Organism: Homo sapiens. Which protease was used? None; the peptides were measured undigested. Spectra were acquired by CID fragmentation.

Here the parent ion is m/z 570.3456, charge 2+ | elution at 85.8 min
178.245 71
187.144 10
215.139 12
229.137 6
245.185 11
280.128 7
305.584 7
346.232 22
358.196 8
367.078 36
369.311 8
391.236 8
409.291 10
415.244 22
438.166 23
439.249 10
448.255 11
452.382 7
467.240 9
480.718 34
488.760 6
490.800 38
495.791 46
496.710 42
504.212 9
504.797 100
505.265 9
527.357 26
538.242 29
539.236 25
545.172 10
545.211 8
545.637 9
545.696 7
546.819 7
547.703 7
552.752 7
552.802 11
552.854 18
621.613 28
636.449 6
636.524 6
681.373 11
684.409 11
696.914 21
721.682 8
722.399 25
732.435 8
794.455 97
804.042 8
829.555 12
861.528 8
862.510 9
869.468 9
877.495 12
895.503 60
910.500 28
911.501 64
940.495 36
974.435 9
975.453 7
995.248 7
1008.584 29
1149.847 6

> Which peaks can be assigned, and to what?
y2 = 245.19, y3 = 346.23, y7 = 829.56, b3 = 467.24, b5 = 681.37, b6 = 794.46, b7 = 895.50, b7^2+ = 448.26, b8 = 1008.58, b8^2+ = 504.80, b7-H2O = 877.50, b8-H2O^2+ = 495.79, a3 = 439.25

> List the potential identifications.
FYRTLITLL
Certainty: very strong
Close rivals: nothing close

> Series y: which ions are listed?
y2, y3 and y7.

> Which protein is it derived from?
Protein CIP2A (CIP2A, Q8TCG1), residues 189 to 197.